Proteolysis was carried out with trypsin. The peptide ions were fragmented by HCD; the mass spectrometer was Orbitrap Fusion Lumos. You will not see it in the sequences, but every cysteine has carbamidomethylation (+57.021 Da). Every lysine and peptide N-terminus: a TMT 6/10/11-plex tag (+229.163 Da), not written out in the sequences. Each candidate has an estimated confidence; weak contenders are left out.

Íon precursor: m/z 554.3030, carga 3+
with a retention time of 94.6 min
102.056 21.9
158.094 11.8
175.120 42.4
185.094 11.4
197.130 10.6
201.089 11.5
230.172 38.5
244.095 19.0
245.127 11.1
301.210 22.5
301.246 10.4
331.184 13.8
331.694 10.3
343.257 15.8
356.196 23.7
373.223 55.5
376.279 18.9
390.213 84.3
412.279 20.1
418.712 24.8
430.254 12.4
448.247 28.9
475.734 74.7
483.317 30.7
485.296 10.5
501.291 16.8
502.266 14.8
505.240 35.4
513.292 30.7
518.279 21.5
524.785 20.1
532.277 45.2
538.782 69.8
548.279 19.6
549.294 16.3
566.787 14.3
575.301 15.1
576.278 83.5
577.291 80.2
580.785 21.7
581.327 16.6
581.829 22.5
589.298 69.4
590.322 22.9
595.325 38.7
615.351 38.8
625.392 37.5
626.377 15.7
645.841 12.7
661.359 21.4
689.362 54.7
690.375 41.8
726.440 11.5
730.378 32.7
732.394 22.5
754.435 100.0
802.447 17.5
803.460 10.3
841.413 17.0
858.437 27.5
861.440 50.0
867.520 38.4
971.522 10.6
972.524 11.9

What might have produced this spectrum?
AM[+15.9949]EILQDLEPTR (confident, 99%)

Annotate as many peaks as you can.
[(102.056, "E immonium"), (158.094, "y1-NH3"), (175.120, "y1"), (230.172, "intact tag"), (301.210, "b1"), (356.196, "y3-NH3"), (373.223, "y3"), (448.247, "b2"), (502.266, "y4"), (513.292, "b3-CH4SO"), (549.294, "a3"), (577.291, "b3"), (615.351, "y5"), (626.377, "b4-CH4SO"), (690.375, "b4"), (730.378, "y6"), (803.460, "b5"), (841.413, "y7-NH3"), (858.437, "y7"), (867.520, "b6-CH4SO"), (971.522, "y8"), (972.524, "y8+i")]

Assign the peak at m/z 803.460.
m/z 803.460 is b5: the first 5 residues (AMEIL), charge 1+.

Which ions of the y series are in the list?
y1, y3, y4, y5, y6, y7 and y8.